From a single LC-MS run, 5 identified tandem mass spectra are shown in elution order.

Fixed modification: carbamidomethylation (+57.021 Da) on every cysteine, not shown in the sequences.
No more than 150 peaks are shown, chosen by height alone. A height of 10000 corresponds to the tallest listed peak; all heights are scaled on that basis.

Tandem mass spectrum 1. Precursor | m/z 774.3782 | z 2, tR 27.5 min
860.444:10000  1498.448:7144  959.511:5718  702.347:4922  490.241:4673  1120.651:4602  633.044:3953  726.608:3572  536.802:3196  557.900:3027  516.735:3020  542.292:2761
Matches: {"GSSEDLVNKQWER": 0.90}
PTMs: none; Elemental formula: C65H102N20O24; Monoisotopic mass: 1546.7376 Da; Cleavages seen: 5 of 12; Stretches of unproven order: G1-S2, S3-D5, N8-Q10, W11-R13
Peak identities: y3 = 490.24; y8(2+) = 536.80; y11(2+) = 702.35; y6 = 860.44; y7 = 959.51

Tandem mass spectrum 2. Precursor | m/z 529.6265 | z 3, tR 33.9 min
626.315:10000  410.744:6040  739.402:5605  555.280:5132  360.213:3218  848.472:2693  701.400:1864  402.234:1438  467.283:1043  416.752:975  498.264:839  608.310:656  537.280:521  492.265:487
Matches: {"TPIKNFFLAGSYTK": 0.90}
PTMs: none; Elemental formula: C76H115N17O20; Monoisotopic mass: 1585.8504 Da; Cleavages seen: 5 of 13; Stretches of unproven order: T1-F6, S11-K14
Peak identities: y4 = 498.26; y5 = 555.28; y6-H2O = 608.31; y6 = 626.32; b6 = 701.40; y7 = 739.40; b7 = 848.47

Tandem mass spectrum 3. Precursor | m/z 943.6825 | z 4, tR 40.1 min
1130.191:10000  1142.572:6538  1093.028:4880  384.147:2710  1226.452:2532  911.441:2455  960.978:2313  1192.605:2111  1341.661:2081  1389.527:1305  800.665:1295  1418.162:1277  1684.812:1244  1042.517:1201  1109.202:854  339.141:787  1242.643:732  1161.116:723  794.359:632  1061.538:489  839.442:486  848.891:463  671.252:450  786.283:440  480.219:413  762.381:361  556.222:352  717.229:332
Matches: {"DPGNPEAEEDDGYVVTYVHDEVTGESKFLVM[+15.9949]DAK": 0.90}
PTMs: oxidation on M31; Elemental formula: C163H243N39O62S; Monoisotopic mass: 3770.6781 Da; Cleavages seen: 12 of 33; Stretches of unproven order: D1-N4, P5-G12, D20-V22, T23-K27, F28-V30, M31-K34
Peak identities: b4 = 384.15; y4 = 480.22; PEAEED internal = 671.25; y7 = 839.44; y16(2+) = 911.44; y17(2+) = 960.98; y18(2+) = 1042.52; y19(2+) = 1093.03; y30(3+) = 1130.19; y20(2+) = 1142.57; b12 = 1226.45; y12 = 1341.66; b13 = 1389.53; y15 = 1684.81

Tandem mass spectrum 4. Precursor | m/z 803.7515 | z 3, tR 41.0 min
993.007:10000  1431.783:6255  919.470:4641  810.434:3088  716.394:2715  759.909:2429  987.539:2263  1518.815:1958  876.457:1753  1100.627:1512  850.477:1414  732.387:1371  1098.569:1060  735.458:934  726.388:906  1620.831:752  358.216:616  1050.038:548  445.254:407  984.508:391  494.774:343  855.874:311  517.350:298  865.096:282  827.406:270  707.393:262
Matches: {"DVPIFSMTSPSFLHDFAITKR": 0.99}
PTMs: none; Elemental formula: C111H169N27O31S; Monoisotopic mass: 2408.2199 Da; Cleavages seen: 11 of 20; Stretches of unproven order: D1-V2, P3-I4, S6-M7, P10-F12, F16-A17, I18-R21
Peak identities: PIF internal = 358.22; y4 = 517.35; y12-H2O(2+) = 707.39; y12(2+) = 716.39; y19(3+) = 732.39; y6 = 735.46; y13(2+) = 759.91; y14(2+) = 810.43; y7 = 850.48; y16(2+) = 919.47; y8 = 987.54; y17(2+) = 993.01; y9 = 1100.63; y12 = 1431.78; y13 = 1518.82

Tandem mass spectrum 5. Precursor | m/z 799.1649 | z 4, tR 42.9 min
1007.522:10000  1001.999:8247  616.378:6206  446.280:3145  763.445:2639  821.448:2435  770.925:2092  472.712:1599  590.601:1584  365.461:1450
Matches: {"TKNPSGKVPNQLYLTMDDLADEFGIGTLR": 0.90}
PTMs: none; Elemental formula: C140H225N37O46S; Monoisotopic mass: 3192.6125 Da; Cleavages seen: 7 of 28; Stretches of unproven order: T1-L14, M16-D18, L19-A20, D21-E22, G24-I25, G26-R29
Peak identities: y4 = 446.28; y6 = 616.38; y7 = 763.45; b14(2+) = 770.93; b15(2+) = 821.45; b18(2+) = 1002.00; y9 = 1007.52

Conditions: The biological source of the sample is Arabidopsis thaliana. Experimental condition: strain: Col-0; time: 2.5 weeks growth; medium: soil, 16 hour photoperiod. Peptides were generated by digestion with trypsin. The peptides were measured on Q Exactive.